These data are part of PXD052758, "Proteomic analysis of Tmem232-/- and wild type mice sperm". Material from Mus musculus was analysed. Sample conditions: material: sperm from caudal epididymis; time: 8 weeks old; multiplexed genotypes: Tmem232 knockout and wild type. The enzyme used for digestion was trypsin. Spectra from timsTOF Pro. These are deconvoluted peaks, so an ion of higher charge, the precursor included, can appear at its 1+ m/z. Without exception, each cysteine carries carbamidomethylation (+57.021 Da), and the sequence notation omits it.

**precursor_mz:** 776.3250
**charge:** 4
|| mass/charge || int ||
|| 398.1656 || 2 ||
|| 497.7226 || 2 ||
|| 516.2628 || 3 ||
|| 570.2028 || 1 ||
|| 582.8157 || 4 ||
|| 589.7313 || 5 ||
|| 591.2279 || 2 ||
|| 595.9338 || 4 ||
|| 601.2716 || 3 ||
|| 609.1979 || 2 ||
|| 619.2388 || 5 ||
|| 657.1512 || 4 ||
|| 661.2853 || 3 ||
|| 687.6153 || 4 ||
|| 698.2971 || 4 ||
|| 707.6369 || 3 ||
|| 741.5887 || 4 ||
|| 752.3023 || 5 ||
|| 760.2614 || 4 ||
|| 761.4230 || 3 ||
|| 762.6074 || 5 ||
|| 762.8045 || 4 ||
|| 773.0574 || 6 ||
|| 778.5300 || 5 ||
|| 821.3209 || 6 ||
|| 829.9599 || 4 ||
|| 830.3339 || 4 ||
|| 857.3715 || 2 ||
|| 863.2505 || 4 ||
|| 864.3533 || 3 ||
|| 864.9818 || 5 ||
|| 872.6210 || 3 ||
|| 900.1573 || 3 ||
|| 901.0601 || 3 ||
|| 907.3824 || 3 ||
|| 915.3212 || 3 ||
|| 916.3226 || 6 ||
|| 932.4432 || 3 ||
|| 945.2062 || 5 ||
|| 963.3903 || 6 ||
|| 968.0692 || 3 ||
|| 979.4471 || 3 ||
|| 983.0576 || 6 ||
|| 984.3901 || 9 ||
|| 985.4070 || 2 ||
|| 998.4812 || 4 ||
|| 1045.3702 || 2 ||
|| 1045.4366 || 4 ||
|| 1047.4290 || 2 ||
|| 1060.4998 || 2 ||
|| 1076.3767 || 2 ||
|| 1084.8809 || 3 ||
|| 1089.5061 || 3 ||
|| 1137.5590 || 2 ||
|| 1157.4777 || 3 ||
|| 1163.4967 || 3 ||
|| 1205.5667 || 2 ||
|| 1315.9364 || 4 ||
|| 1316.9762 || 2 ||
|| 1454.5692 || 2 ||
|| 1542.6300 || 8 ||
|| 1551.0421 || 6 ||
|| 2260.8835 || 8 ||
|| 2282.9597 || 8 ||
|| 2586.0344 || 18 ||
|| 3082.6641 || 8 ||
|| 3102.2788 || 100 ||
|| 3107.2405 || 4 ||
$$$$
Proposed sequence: RPFDPNDRCYECGEKGHYAYDCHR (probable, 90%)
Chemical formula: C130H184N42O42S3; Calculated mass: 3101.2715 Da; Precursor mass error: -0.2 ppm; Share of listed intensity explained: 11%; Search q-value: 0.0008; Protein match: Serine/arginine-rich splicing factor 7 (Srsf7, Q8BL97); Location: 127-150; Precursor neutral mass: 3101.271 Da; Stretches of unproven order: R1-D4, P5-D7, C9-Y10, E11-K15, G16-H17, A19-R24
Peak labels: 516.2628 -> b4; 570.2028 -> y4-NH3; 589.7313 -> y9(2+); 661.2853 -> b10(2+); 821.3209 -> y6; 984.3901 -> y7; 998.4812 -> b8; 2260.8835 -> y17